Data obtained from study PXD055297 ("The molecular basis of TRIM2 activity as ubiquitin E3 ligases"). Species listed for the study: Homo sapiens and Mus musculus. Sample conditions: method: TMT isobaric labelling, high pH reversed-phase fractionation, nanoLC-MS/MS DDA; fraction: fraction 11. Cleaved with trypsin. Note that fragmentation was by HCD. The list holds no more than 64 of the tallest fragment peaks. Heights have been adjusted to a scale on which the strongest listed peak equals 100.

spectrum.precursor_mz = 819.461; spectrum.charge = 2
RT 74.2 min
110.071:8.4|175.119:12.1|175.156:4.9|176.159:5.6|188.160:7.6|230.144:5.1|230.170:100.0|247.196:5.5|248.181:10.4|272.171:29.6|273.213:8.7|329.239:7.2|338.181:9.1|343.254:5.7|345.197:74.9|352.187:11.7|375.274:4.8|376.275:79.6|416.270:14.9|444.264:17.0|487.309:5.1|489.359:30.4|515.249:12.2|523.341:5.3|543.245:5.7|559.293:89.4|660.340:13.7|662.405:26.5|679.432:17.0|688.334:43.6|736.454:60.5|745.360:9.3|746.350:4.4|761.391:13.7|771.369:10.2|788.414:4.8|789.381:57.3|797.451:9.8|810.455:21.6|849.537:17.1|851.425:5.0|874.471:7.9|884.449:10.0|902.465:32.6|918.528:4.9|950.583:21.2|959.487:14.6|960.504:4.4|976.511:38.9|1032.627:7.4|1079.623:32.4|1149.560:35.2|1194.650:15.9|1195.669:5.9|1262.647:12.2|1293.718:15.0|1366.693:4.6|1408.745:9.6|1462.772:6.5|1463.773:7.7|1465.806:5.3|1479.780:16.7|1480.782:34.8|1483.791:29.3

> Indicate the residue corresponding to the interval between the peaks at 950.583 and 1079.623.
Subtraction gives 129.040, which matches the residue mass of glutamate (E) (129.043).

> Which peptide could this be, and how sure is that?
(+229.16)-DVDETIGW(+3.99)IK(+229.16)
Probability: 90%

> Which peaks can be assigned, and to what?
230.170 whole tag; 345.197 b1; 376.275 y1; 416.270 a2; 444.264 b2; 489.359 y2; 559.293 b3; 660.340 a4; 662.405 y3-NH3; 679.432 y3; 688.334 b4; 736.454 y4; 761.391 a5; 771.369 b5-H2O; 789.381 b5; 810.455 precursor-H2O²⁺; 849.537 y5; 874.471 a6; 884.449 b6-H2O; 902.465 b6; 950.583 y6; 959.487 b7; 1079.623 y7; 1149.560 b8; 1194.650 y8; 1262.647 b9; 1293.718 y9

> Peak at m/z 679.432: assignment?
Identity of m/z 679.432: y3 - the last 3 residues (WIK), charge 1+.